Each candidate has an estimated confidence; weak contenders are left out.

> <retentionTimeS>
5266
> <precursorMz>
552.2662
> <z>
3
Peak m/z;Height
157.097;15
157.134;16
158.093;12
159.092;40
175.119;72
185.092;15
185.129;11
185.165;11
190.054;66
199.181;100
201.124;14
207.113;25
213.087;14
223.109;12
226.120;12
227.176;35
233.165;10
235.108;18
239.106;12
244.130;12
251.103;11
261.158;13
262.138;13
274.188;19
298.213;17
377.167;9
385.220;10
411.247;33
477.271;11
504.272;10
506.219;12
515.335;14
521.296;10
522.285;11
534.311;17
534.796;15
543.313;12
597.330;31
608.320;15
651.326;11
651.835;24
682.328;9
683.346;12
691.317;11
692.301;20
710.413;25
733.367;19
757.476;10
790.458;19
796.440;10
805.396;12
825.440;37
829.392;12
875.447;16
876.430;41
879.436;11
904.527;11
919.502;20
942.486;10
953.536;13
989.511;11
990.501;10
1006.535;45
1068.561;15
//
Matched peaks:
175.119  y(1) +R
274.188  y(2) +V
411.247  y(3) +H
597.330  y(4) +W
710.413  y(5) +L
825.440  y(6) +D
953.536  y(7) +K
477.271  y(7)^2+
1068.561  y(8) +D
608.320  y(9)^2+ +F
651.835  y(10)^2+ +S
733.367  y(11)^2+ +Y
190.054  b(1) +(ac)-M(ox)
158.093  y(1)-NH3
159.092  Imm-W
Peptide candidates: {"(ac)-M(ox)YSFDKDLWHVR": "90%"}
Modifications: acetylation on the N-terminus and oxidation on M1; Elemental formula: C76H107N19O21S; Monoisotopic mass: 1653.7610 Da; Precursor error: +9.5 ppm; Backbone bonds with an ion: 11 of 11; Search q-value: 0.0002; Species: Bombyx mori

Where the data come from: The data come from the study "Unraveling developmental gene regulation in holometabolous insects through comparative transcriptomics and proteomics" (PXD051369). The sample material stems from Bombyx mori. Sample details: material: whole animal; time: pupa, day 3 post-pupation; stage: pupa. The proteins were cleaved with trypsin. Data were collected with HCD fragmentation on Orbitrap Exploris 480.